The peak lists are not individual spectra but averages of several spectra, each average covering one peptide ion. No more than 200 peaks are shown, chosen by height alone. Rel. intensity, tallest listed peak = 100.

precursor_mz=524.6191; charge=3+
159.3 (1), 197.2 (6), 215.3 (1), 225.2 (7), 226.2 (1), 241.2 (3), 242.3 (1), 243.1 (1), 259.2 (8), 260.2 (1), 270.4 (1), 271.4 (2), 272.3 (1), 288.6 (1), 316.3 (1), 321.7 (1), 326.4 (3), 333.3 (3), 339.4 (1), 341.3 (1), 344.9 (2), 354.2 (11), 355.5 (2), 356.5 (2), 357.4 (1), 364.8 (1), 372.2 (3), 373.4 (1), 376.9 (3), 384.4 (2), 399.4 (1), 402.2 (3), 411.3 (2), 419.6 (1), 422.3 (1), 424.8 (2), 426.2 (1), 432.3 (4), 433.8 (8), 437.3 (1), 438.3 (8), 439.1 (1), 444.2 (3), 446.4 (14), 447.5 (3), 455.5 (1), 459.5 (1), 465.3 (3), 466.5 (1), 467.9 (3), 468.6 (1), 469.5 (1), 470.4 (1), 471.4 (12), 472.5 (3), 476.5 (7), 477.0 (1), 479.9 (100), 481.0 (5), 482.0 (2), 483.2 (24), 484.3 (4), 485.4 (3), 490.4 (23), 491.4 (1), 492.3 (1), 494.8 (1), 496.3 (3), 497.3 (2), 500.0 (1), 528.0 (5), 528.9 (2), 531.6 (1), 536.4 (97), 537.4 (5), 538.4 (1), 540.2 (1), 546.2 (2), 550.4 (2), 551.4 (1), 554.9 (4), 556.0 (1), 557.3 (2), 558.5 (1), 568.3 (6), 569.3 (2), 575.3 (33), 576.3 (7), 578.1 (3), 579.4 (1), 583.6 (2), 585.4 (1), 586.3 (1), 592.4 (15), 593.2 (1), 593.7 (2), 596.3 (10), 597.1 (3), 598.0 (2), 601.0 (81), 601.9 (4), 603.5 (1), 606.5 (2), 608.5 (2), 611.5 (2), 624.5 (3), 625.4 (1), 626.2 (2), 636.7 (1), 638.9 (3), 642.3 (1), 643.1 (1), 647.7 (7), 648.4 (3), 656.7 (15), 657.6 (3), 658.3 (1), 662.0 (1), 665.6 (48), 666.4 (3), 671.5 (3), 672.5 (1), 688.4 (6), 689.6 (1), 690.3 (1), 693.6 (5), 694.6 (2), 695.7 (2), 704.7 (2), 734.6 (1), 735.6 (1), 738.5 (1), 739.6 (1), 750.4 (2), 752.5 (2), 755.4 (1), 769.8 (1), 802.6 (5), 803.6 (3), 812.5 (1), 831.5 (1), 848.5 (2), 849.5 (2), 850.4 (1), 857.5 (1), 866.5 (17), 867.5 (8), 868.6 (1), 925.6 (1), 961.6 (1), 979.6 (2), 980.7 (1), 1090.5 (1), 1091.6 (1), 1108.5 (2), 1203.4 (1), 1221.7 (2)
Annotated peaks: 479.9: y7^2, 536.4: y8^2, 601.0: y9^2, 665.6: y10^2, 575.3: y4, 483.2: b4-H2O, 490.4: b8-H2O^2, 866.5: b7-H2O, 656.7: y10-H2O^2 or y10-NH3^2, 446.4: y3, 354.2: b3-H2O, 596.3: b5-H2O, 867.5: b7-H2O+i, 438.3: y10-H2O^3 or y10-NH3^3, 225.2: b2-H2O, 576.3: y4+i, 688.4: y5, 484.3: b4-H2O+i, 447.5: y3+i, 333.3: y2, 372.2: b3, 689.6: y5+i, 373.4: b3+i
Proposed sequence: ELEEIRNLEIWK (99%)
PTMs: none; Formula: C71H114N18O22; Monoisotopic mass: 1570.8355 Da; Bond coverage: 8 of 11; From protein: Probable ketol-acid reductoisomerase, mitochondrial (ilv5, P78827); Residues: 378-389

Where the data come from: The biological source of the sample is Schizosaccharomyces pombe. Precursor fragmentation: CID. The fragment scans are low resolution (about ±0.5 m/z).